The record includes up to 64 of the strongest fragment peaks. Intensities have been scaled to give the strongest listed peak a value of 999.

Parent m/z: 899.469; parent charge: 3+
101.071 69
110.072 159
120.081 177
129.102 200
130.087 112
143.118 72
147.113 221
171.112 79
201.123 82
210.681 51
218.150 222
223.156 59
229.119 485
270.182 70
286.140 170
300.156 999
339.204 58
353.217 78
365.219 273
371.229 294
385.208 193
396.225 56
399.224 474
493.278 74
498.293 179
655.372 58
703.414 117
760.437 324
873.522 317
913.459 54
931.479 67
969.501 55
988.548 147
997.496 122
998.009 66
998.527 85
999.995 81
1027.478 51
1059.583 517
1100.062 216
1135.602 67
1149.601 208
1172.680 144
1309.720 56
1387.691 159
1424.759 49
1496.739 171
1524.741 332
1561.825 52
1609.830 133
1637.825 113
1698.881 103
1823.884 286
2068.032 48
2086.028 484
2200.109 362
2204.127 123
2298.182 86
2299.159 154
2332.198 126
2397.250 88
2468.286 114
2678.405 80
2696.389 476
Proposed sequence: LDAVVLSHYHHDHIADIGPLQFAK (near certain, 99%)
PTMs: none
Formula: C124H186N34O34
Calculated monoisotopic mass: 2695.3871 Da
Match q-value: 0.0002
Neutral mass: 2695.385 Da
Interpreted peaks:
101.071 69 Imm-Q
110.072 159 Imm-H
120.081 177 Imm-F
129.102 200 y1-H2O
130.087 112 y1-NH3
143.118 72 internal-AV-CO
147.113 221 y1
171.112 79 internal-AV
201.123 82 a2
210.681 51 ?
218.150 222 y2
223.156 59 ?
229.119 485 b2
270.182 70 internal-AVV
286.140 170 internal-DAV
300.156 999 b3
339.204 58 internal-PLQ
353.217 78 ?
365.219 273 y3
371.229 294 a4
385.208 193 internal-DAVV
396.225 56 internal-GPLQ
399.224 474 b4
493.278 74 y4
498.293 179 b5
655.372 58 y12++
703.414 117 y6
760.437 324 y7
873.522 317 y8
913.459 54 ?
931.479 67 y16++
969.501 55 ?
988.548 147 y9
997.496 122 b18++
998.009 66 ?
998.527 85 b9
999.995 81 y17++
1027.478 51 ?
1059.583 517 y10
1100.062 216 y19++
1135.602 67 b10
1149.601 208 y20++
1172.680 144 y11
1309.720 56 y12
1387.691 159 b12
1424.759 49 y13
1496.739 171 a13
1524.741 332 b13
1561.825 52 y14
1609.830 133 a14
1637.825 113 b14
1698.881 103 y15
1823.884 286 b16
2068.032 48 y18-H2O
2086.028 484 y18
2200.109 362 ?
2204.127 123 b20
2298.182 86 y20
2299.159 154 ?
2332.198 126 b21
2397.250 88 y21
2468.286 114 y22
2678.405 80 ?
2696.389 476 precursor

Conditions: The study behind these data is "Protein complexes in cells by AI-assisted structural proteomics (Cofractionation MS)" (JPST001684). The sample comes from Bacillus subtilis subsp. subtilis str. 168. Conditions of this sample: strain: 168. The proteins underwent trypsin digestion. These spectra were measured on Q Exactive.